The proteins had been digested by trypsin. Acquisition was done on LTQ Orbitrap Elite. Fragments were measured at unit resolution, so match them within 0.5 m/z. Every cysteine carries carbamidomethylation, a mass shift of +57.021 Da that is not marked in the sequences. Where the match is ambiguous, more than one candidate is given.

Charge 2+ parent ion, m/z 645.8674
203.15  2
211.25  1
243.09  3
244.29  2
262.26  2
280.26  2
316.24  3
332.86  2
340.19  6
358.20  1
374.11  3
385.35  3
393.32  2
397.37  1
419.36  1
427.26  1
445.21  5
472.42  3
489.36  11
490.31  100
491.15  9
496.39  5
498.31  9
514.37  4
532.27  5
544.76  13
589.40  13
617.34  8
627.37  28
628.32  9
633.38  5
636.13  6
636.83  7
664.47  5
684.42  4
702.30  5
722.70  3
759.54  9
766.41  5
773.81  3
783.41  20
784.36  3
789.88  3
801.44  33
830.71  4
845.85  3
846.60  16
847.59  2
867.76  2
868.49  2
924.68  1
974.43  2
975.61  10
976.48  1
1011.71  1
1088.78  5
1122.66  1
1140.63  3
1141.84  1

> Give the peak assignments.
203.15 is b2 | 280.26 is y2 | 316.24 is b3 | 393.32 is y3 | 427.26 is b4-H2O | 445.21 is b4 | 472.42 is y4-H2O | 490.31 is y4 | 491.15 is y4 M+1 | 514.37 is b5-H2O | 532.27 is b5 | 544.76 is y10(2+) | 589.40 is y5 | 617.34 is a6 | 627.37 is b6-H2O | 628.32 is b6-H2O M+1 | 684.42 is b7-H2O | 702.30 is b7 | 759.54 is y7 | 783.41 is b8-H2O | 784.36 is b8-H2O M+1 | 801.44 is b8 | 846.60 is y8 | 847.59 is y8 M+1 | 975.61 is y9 | 976.48 is y9 M+1 | 1088.78 is y10 | 1122.66 is b11-H2O | 1140.63 is b11

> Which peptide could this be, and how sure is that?
#1 AMLESIGVPLEK(+4.03): 0.99

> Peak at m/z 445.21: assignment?
The ion at m/z 445.21 is b4, corresponding to the first 4 residues (AMLE), charge 1+.

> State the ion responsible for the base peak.
m/z 490.31 is due to y4, that is, the last 4 residues (PLEK), charge 1+.